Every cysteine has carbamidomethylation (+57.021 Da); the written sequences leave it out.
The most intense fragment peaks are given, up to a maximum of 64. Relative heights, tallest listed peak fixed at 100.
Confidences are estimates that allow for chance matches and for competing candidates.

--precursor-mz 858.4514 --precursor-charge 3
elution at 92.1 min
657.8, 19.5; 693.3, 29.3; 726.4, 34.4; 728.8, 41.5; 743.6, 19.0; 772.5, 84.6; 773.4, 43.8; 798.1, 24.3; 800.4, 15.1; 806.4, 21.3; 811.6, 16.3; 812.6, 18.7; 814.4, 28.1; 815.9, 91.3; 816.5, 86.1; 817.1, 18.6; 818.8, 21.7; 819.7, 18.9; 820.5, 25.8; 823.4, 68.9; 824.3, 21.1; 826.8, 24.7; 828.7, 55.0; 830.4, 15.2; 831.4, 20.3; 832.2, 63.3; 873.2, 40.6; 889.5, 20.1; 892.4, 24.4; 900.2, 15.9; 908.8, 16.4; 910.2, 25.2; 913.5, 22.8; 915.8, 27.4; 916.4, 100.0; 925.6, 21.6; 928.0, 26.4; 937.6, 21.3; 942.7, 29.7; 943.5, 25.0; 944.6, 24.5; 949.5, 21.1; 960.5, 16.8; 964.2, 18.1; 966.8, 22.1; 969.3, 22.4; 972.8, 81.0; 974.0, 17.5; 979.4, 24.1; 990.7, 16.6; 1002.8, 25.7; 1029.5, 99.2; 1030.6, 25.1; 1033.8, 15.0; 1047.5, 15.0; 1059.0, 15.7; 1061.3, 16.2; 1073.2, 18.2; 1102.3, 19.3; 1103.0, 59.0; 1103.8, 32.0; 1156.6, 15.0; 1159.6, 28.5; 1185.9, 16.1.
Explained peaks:
916.4 → y17^2+
1029.5 → y19^2+
815.9 → y15^2+
772.5 → y14^2+
972.8 → y18^2+
1103.0 → y20^2+
728.8 → y13^2+
693.3 → y12^2+
925.6 → b9-18
743.6 → b15^2+ or b7
900.2 → b18^2+
830.4 → b8
Call: ANALFLLSLSSAAEPSILCYHPAK (confident, 99%)
Modified residues: only the fixed ones; Chemical formula: C117H185N29O34S; Protein match: E3 ubiquitin-protein ligase MYCBP2 (MYCBP2, O75592); Protein positions: 3346-3369; Species: Homo sapiens; Residues the ladder does not order: A1-L4, A13-L18, C19-K24

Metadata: Species: Homo sapiens. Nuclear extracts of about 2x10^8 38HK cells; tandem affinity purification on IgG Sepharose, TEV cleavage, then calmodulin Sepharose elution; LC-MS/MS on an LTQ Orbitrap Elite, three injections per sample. The peptides result from digestion with trypsin. Spectra were recorded on LTQ Orbitrap Elite using CID fragmentation. Fragment masses are of low resolution, good to about 0.5 m/z.